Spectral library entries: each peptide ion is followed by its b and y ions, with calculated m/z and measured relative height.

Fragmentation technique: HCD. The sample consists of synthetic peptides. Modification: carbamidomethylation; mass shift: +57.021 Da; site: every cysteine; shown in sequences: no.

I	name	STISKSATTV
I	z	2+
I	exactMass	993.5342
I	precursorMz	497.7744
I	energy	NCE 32
Peak	mz	norm. int.	label
1	118.086	510	y(1)
2	189.087	800	b(2)
3	219.134	660	y(2)
4	302.171	110	b(3)
5	389.203	70	b(4)
6	517.298	80	b(5)
7	604.330	70	b(6)
8	606.346	330	y(6)
9	675.367	190	b(7)
10	693.378	1000	y(7)
11	776.415	170	b(8)
12	806.462	700	y(8)
13	877.463	80	b(9)
//

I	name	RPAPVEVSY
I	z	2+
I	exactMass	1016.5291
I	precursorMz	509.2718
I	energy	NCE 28
Peak	mz	norm. int.	label
1	182.081	790	y(1)
2	211.629	20	b(4)²⁺
3	254.161	50	b(2)
4	269.113	900	y(2)
5	325.198	40	b(3)
6	325.685	110	b(6)²⁺
7	368.182	40	y(3)
8	375.219	70	b(7)²⁺
9	418.735	150	b(8)²⁺
10	521.319	120	b(5)
11	650.362	920	b(6)
12	749.430	1000	b(7)
13	836.462	460	b(8)
//

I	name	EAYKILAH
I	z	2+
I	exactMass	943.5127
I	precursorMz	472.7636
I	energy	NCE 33
Peak	mz	norm. int.	label
1	156.077	1000	y(1)
2	201.087	70	b(2)
3	227.114	250	y(2)
4	291.192	40	y(5)²⁺
5	340.198	160	y(3)
6	372.724	100	y(6)²⁺
7	408.242	90	y(7)²⁺
8	453.282	230	y(4)
9	492.245	20	b(4)
10	581.377	160	y(5)
11	605.329	50	b(5)
12	718.413	20	b(6)
13	744.440	90	y(6)
14	789.451	30	b(7)
15	815.477	20	y(7)
//